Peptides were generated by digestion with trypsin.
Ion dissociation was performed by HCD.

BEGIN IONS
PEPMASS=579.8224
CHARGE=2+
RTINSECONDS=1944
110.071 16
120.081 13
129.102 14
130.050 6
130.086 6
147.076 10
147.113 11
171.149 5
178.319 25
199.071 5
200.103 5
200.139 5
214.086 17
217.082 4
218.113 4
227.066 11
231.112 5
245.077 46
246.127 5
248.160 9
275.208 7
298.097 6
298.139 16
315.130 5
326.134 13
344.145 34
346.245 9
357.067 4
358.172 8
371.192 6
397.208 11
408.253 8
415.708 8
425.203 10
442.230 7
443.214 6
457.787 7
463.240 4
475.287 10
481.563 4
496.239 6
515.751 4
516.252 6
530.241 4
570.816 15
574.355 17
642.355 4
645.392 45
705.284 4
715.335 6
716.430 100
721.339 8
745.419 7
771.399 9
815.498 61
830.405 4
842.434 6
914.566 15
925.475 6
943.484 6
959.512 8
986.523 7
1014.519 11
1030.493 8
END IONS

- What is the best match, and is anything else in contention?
  EDVVAAVEAKK
ID confidence: confident, 99%

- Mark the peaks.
  129.102 -> y1-18, 130.086 -> y1-17, 147.113 -> y1, 200.139 -> int. AK, 217.082 -> a2, 227.066 -> b2-18, 245.077 -> b2, 275.208 -> y2, 326.134 -> b3-18, 344.145 -> b3, 346.245 -> y3, 371.192 -> int. AAVE, 408.253 -> y8(2+), 425.203 -> b4-18, 443.214 -> b4, 457.787 -> y9(2+), 475.287 -> y4, 496.239 -> b5-18, 570.816 -> p-18(2+), 574.355 -> y5, 645.392 -> y6, 716.430 -> y7, 815.498 -> y8, 914.566 -> y9
Another precursor seems to contribute: RVEASVEATAQ/2 at m/z 580.80, with 147.076 -> y1, 218.113 -> y2, 642.355 -> b6, 771.399 -> b7, 842.434 -> b8, 943.484 -> b9, 1014.519 -> b10